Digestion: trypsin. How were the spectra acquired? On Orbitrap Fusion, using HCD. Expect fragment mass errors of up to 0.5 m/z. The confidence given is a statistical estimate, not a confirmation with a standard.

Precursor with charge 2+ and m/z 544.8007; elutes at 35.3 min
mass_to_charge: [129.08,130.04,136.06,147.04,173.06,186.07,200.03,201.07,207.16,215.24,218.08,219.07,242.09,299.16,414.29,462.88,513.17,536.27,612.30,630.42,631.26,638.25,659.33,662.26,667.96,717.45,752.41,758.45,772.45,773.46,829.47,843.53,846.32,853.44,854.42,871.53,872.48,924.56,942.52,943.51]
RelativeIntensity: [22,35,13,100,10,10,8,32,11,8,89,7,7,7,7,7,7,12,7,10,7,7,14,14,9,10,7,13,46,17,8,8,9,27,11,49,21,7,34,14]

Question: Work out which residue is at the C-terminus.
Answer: Glutamine (Q).

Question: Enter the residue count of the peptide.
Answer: It contains 11 residues.

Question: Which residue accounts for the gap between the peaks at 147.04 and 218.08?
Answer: With a residue mass of 71.04, alanine (A) matches the gap of 71.04.

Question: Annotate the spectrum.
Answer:
mz,ion
147.04,y1
218.08,y2
242.09,b2
414.29,b4
659.33,b7
772.45,b8
871.53,b9
942.52,b10
129.08,y1-H2O
130.04,y1-NH3
200.03,y2-H2O
201.07,y2-NH3
829.47,y9-H2O
853.44,b9-H2O
924.56,b10-H2O
843.53,a9
773.46,b8 isotope
872.48,b9 isotope
943.51,b10 isotope

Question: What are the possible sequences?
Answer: IKGDTGSLVAQ - confident, 99%

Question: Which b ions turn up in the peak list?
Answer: b2, b4, b7, b8, b9 and b10.

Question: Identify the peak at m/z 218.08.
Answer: Peak m/z 218.08 -> y2: the last 2 residues (AQ), charge 1+.